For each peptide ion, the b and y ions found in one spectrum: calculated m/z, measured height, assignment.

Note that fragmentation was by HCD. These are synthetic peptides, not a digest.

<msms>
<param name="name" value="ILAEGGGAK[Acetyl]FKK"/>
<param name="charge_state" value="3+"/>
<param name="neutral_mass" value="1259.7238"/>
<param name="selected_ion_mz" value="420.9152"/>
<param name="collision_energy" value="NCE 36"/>
<data>
<pt mz="147.113" i="0.390" ion="y1"/>
<pt mz="227.175" i="0.200" ion="b2"/>
<pt mz="275.208" i="0.290" ion="y2"/>
<pt mz="360.724" i="0.150" ion="y6++"/>
<pt mz="389.235" i="0.370" ion="y7++"/>
<pt mz="417.745" i="0.350" ion="y8++"/>
<pt mz="422.276" i="0.370" ion="y3"/>
<pt mz="482.267" i="0.060" ion="y9++"/>
<pt mz="592.382" i="0.320" ion="y4"/>
<pt mz="663.419" i="0.070" ion="y5"/>
<pt mz="720.440" i="0.200" ion="y6"/>
<pt mz="777.462" i="0.250" ion="y7"/>
<pt mz="834.483" i="1.000" ion="y8"/>
<pt mz="963.526" i="0.240" ion="y9"/>
<pt mz="1034.563" i="0.050" ion="y10"/>
</data>
</msms>

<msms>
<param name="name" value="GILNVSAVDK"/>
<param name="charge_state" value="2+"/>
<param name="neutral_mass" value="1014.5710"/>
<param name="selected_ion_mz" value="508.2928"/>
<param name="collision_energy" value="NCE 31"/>
<data>
<pt mz="147.113" i="0.060" ion="y1"/>
<pt mz="171.113" i="0.520" ion="b2"/>
<pt mz="262.140" i="0.210" ion="y2"/>
<pt mz="284.197" i="0.150" ion="b3"/>
<pt mz="361.208" i="0.140" ion="y3"/>
<pt mz="398.240" i="0.040" ion="b4"/>
<pt mz="423.240" i="0.210" ion="y8++"/>
<pt mz="432.245" i="0.190" ion="y4"/>
<pt mz="497.308" i="0.050" ion="b5"/>
<pt mz="519.277" i="0.750" ion="y5"/>
<pt mz="584.340" i="0.040" ion="b6"/>
<pt mz="618.346" i="0.560" ion="y6"/>
<pt mz="732.389" i="1.000" ion="y7"/>
<pt mz="845.473" i="0.910" ion="y8"/>
</data>
</msms>

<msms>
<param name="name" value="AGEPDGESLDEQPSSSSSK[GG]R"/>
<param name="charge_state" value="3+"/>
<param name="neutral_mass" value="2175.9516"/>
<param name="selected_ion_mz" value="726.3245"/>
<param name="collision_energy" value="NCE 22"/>
<data>
<pt mz="129.066" i="0.090" ion="b2"/>
<pt mz="258.108" i="0.230" ion="b3"/>
<pt mz="383.196" i="0.020" ion="y6++"/>
<pt mz="470.188" i="0.020" ion="b5"/>
<pt mz="475.239" i="0.430" ion="y8++"/>
<pt mz="504.289" i="0.020" ion="y3"/>
<pt mz="527.210" i="0.010" ion="b6"/>
<pt mz="539.268" i="0.030" ion="y9++"/>
<pt mz="591.321" i="0.040" ion="y4"/>
<pt mz="603.789" i="0.020" ion="y10++"/>
<pt mz="656.252" i="0.090" ion="b7"/>
<pt mz="661.303" i="0.050" ion="y11++"/>
<pt mz="678.353" i="0.060" ion="y5"/>
<pt mz="717.845" i="0.040" ion="y12++"/>
<pt mz="743.284" i="0.020" ion="b8"/>
<pt mz="761.361" i="0.130" ion="y13++"/>
<pt mz="765.385" i="0.060" ion="y6"/>
<pt mz="825.882" i="0.020" ion="y14++"/>
<pt mz="852.417" i="0.040" ion="y7"/>
<pt mz="854.393" i="0.060" ion="y15++"/>
<pt mz="856.368" i="0.030" ion="b9"/>
<pt mz="911.906" i="0.050" ion="y16++"/>
<pt mz="949.470" i="0.260" ion="y8"/>
<pt mz="960.432" i="1.000" ion="y17++"/>
<pt mz="971.395" i="0.080" ion="b10"/>
<pt mz="1053.464" i="0.020" ion="y19++"/>
<pt mz="1100.438" i="0.040" ion="b11"/>
<pt mz="1228.496" i="0.120" ion="b12"/>
</data>
</msms>

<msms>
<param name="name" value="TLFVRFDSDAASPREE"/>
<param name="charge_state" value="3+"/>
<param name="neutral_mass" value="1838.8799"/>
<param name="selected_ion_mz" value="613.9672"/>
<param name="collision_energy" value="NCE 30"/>
<data>
<pt mz="215.139" i="0.170" ion="b2"/>
<pt mz="265.632" i="0.020" ion="y4++"/>
<pt mz="309.148" i="0.020" ion="y5++"/>
<pt mz="362.207" i="0.020" ion="b3"/>
<pt mz="530.257" i="0.150" ion="y4"/>
<pt mz="541.269" i="0.020" ion="b9++"/>
<pt mz="576.788" i="0.010" ion="b10++"/>
<pt mz="617.289" i="0.180" ion="y5"/>
<pt mz="688.326" i="0.140" ion="y6"/>
<pt mz="690.313" i="0.030" ion="y12++"/>
<pt mz="739.847" i="0.140" ion="y13++"/>
<pt mz="759.363" i="0.080" ion="y7"/>
<pt mz="813.381" i="1.000" ion="y14++"/>
<pt mz="869.923" i="0.030" ion="y15++"/>
<pt mz="874.390" i="0.020" ion="y8"/>
<pt mz="879.472" i="0.020" ion="b7"/>
<pt mz="961.422" i="0.020" ion="y9"/>
<pt mz="1081.531" i="0.060" ion="b9"/>
<pt mz="1152.568" i="0.030" ion="b10"/>
<pt mz="1223.605" i="0.010" ion="b11"/>
</data>
</msms>

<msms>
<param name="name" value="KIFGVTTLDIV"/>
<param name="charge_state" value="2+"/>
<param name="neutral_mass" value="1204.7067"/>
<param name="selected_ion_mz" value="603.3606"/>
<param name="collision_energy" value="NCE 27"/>
<data>
<pt mz="118.086" i="0.120" ion="y1"/>
<pt mz="231.170" i="0.120" ion="y2"/>
<pt mz="242.186" i="0.020" ion="b2"/>
<pt mz="389.255" i="0.040" ion="b3"/>
<pt mz="488.279" i="0.030" ion="b9++"/>
<pt mz="545.345" i="0.270" ion="b5"/>
<pt mz="646.392" i="0.070" ion="b6"/>
<pt mz="661.377" i="0.010" ion="y6"/>
<pt mz="747.440" i="0.080" ion="b7"/>
<pt mz="860.524" i="0.090" ion="b8"/>
<pt mz="975.551" i="1.000" ion="b9"/>
<pt mz="1088.635" i="0.160" ion="b10"/>
</data>
</msms>

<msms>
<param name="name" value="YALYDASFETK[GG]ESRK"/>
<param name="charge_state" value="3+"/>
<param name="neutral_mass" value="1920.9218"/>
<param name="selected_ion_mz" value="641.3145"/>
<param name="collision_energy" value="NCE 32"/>
<data>
<pt mz="147.113" i="0.050" ion="y1"/>
<pt mz="235.108" i="0.940" ion="b2"/>
<pt mz="303.214" i="0.050" ion="y2"/>
<pt mz="348.192" i="0.140" ion="b3"/>
<pt mz="390.246" i="0.160" ion="y3"/>
<pt mz="431.741" i="0.050" ion="y6++"/>
<pt mz="496.262" i="0.030" ion="y7++"/>
<pt mz="519.289" i="0.170" ion="y4"/>
<pt mz="569.796" i="0.180" ion="y8++"/>
<pt mz="613.312" i="0.280" ion="y9++"/>
<pt mz="648.831" i="0.450" ion="y10++"/>
<pt mz="706.344" i="0.770" ion="y11++"/>
<pt mz="761.426" i="0.170" ion="y5"/>
<pt mz="787.876" i="1.000" ion="y12++"/>
<pt mz="844.418" i="0.660" ion="y13++"/>
<pt mz="862.474" i="0.390" ion="y6"/>
<pt mz="879.936" i="0.260" ion="y14++"/>
<pt mz="991.517" i="0.430" ion="y7"/>
<pt mz="1138.585" i="0.340" ion="y8"/>
<pt mz="1225.617" i="0.290" ion="y9"/>
<pt mz="1296.654" i="0.140" ion="y10"/>
<pt mz="1411.681" i="0.160" ion="y11"/>
<pt mz="1574.745" i="0.020" ion="y12"/>
</data>
</msms>

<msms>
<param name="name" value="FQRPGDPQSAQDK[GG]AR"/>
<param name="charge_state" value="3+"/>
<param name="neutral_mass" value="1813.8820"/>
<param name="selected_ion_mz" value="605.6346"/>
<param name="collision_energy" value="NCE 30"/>
<data>
<pt mz="175.119" i="0.070" ion="y1"/>
<pt mz="246.156" i="0.060" ion="y2"/>
<pt mz="276.134" i="0.050" ion="b2"/>
<pt mz="351.172" i="0.090" ion="b6++"/>
<pt mz="366.193" i="0.040" ion="y5++"/>
<pt mz="399.698" i="0.080" ion="b7++"/>
<pt mz="401.712" i="0.050" ion="y6++"/>
<pt mz="432.235" i="0.150" ion="b3"/>
<pt mz="445.228" i="0.050" ion="y7++"/>
<pt mz="463.728" i="0.210" ion="b8++"/>
<pt mz="488.294" i="0.150" ion="y3"/>
<pt mz="507.244" i="0.140" ion="b9++"/>
<pt mz="542.762" i="0.060" ion="b10++"/>
<pt mz="557.784" i="0.340" ion="y9++"/>
<pt mz="586.310" i="0.040" ion="b5"/>
<pt mz="603.321" i="0.360" ion="y4"/>
<pt mz="606.791" i="0.020" ion="b11++"/>
<pt mz="692.334" i="0.050" ion="y12++"/>
<pt mz="701.337" i="1.000" ion="b6"/>
<pt mz="731.379" i="0.490" ion="y5"/>
<pt mz="770.385" i="0.120" ion="y13++"/>
<pt mz="785.374" i="0.040" ion="b13++"/>
<pt mz="798.389" i="0.080" ion="b7"/>
<pt mz="802.417" i="0.310" ion="y6"/>
<pt mz="834.414" i="0.040" ion="y14++"/>
<pt mz="889.449" i="0.650" ion="y7"/>
<pt mz="926.448" i="0.140" ion="b8"/>
<pt mz="1013.480" i="0.030" ion="b9"/>
<pt mz="1017.507" i="0.040" ion="y8"/>
<pt mz="1084.517" i="0.040" ion="b10"/>
<pt mz="1114.560" i="0.030" ion="y9"/>
</data>
</msms>

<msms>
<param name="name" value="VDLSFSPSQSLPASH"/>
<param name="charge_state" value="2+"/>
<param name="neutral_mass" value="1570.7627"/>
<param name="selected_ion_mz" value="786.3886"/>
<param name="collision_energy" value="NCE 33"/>
<data>
<pt mz="156.077" i="0.180" ion="y1"/>
<pt mz="215.103" i="0.210" ion="b2"/>
<pt mz="243.109" i="0.170" ion="y2"/>
<pt mz="314.146" i="0.040" ion="y3"/>
<pt mz="328.187" i="0.100" ion="b3"/>
<pt mz="411.199" i="1.000" ion="y4"/>
<pt mz="415.219" i="0.070" ion="b4"/>
<pt mz="462.233" i="0.090" ion="y9++"/>
<pt mz="505.749" i="0.030" ion="y10++"/>
<pt mz="524.283" i="0.070" ion="y5"/>
<pt mz="611.315" i="0.060" ion="y6"/>
<pt mz="739.373" i="0.010" ion="y7"/>
<pt mz="826.405" i="0.030" ion="y8"/>
<pt mz="923.458" i="0.200" ion="y9"/>
<pt mz="1010.490" i="0.110" ion="y10"/>
<pt mz="1157.559" i="0.040" ion="y11"/>
<pt mz="1244.591" i="0.040" ion="y12"/>
</data>
</msms>

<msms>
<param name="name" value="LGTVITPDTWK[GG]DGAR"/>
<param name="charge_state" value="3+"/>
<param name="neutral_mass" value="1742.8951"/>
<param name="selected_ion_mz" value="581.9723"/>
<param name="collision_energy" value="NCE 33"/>
<data>
<pt mz="171.113" i="0.250" ion="b2"/>
<pt mz="175.119" i="0.160" ion="y1"/>
<pt mz="246.156" i="0.030" ion="y2"/>
<pt mz="272.160" i="0.240" ion="b3"/>
<pt mz="303.178" i="0.440" ion="y3"/>
<pt mz="330.675" i="0.030" ion="y5++"/>
<pt mz="371.229" i="0.090" ion="b4"/>
<pt mz="418.204" i="0.600" ion="y4"/>
<pt mz="423.714" i="0.100" ion="y6++"/>
<pt mz="474.238" i="0.080" ion="y7++"/>
<pt mz="531.752" i="0.030" ion="y8++"/>
<pt mz="580.278" i="1.000" ion="y9++"/>
<pt mz="630.802" i="0.420" ion="y10++"/>
<pt mz="660.342" i="0.390" ion="y5"/>
<pt mz="846.422" i="0.250" ion="y6"/>
<pt mz="947.469" i="0.220" ion="y7"/>
<pt mz="1062.496" i="0.150" ion="y8"/>
<pt mz="1159.549" i="0.520" ion="y9"/>
<pt mz="1260.597" i="0.150" ion="y10"/>
<pt mz="1373.681" i="0.030" ion="y11"/>
</data>
</msms>

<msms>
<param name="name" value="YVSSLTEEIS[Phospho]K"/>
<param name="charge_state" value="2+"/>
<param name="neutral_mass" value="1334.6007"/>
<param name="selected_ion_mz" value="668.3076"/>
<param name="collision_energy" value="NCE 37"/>
<data>
<pt mz="147.113" i="0.280" ion="y1"/>
<pt mz="263.139" i="1.000" ion="b2"/>
<pt mz="314.111" i="0.180" ion="y2"/>
<pt mz="350.171" i="0.200" ion="b3"/>
<pt mz="786.328" i="0.170" ion="y6"/>
<pt mz="1073.476" i="0.150" ion="y9"/>
</data>
</msms>

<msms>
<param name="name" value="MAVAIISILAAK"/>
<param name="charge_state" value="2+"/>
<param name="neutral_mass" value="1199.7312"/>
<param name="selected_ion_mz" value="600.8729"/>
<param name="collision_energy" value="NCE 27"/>
<data>
<pt mz="147.113" i="0.030" ion="y1"/>
<pt mz="203.085" i="0.690" ion="b2"/>
<pt mz="218.150" i="0.040" ion="y2"/>
<pt mz="289.187" i="0.090" ion="y3"/>
<pt mz="302.153" i="0.480" ion="b3"/>
<pt mz="373.190" i="0.380" ion="b4"/>
<pt mz="402.271" i="0.070" ion="y4"/>
<pt mz="414.781" i="0.050" ion="y8++"/>
<pt mz="486.274" i="0.190" ion="b5"/>
<pt mz="499.834" i="0.060" ion="y10++"/>
<pt mz="515.355" i="0.090" ion="y5"/>
<pt mz="599.359" i="0.070" ion="b6"/>
<pt mz="602.387" i="0.390" ion="y6"/>
<pt mz="686.391" i="0.010" ion="b7"/>
<pt mz="715.471" i="0.910" ion="y7"/>
<pt mz="828.555" i="0.660" ion="y8"/>
<pt mz="899.592" i="1.000" ion="y9"/>
<pt mz="998.661" i="0.490" ion="y10"/>
<pt mz="1069.698" i="0.130" ion="y11"/>
</data>
</msms>

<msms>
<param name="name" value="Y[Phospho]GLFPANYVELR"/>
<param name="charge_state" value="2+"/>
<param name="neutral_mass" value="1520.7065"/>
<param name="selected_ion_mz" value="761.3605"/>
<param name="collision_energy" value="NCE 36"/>
<data>
<pt mz="175.119" i="0.080" ion="y1"/>
<pt mz="288.203" i="0.110" ion="y2"/>
<pt mz="301.058" i="0.230" ion="b2"/>
<pt mz="414.142" i="0.100" ion="b3"/>
<pt mz="417.246" i="0.040" ion="y3"/>
<pt mz="481.259" i="0.060" ion="y8++"/>
<pt mz="516.314" i="0.050" ion="y4"/>
<pt mz="554.793" i="0.020" ion="y9++"/>
<pt mz="679.377" i="0.050" ion="y5"/>
<pt mz="793.420" i="0.100" ion="y6"/>
<pt mz="864.457" i="0.120" ion="y7"/>
<pt mz="961.510" i="1.000" ion="y8"/>
<pt mz="1108.579" i="0.090" ion="y9"/>
</data>
</msms>